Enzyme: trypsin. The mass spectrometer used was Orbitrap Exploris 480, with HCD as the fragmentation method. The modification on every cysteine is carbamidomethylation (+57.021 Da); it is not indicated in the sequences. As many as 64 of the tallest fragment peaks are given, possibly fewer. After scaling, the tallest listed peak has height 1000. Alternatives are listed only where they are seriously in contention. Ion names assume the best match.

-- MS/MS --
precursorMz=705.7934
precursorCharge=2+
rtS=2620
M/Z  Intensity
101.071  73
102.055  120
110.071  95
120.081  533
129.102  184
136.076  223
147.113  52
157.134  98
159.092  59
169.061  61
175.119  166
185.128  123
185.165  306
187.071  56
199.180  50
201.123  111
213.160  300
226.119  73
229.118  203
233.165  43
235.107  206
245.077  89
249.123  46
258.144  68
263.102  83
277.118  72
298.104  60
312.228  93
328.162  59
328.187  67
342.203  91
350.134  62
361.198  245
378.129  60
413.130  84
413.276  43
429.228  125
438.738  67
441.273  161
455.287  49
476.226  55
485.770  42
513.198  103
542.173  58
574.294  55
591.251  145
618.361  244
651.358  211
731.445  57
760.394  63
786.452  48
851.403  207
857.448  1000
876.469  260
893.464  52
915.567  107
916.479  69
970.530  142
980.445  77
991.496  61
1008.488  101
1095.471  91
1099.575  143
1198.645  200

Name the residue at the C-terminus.
R (arginine).

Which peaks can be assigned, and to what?
175.119 y1; 361.198 y2; 476.226 y3; 591.251 y4; 851.403 y6; 980.445 y7; 1095.471 y8; 187.071 b2; 169.061 b2-H2O; 298.104 b3-H2O; 413.130 b4-H2O; 542.173 b5-H2O; 102.055 a1; 120.081 immonium F; 159.092 immonium W

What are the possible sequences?
- EGEDEFLDDWR	firm, 99%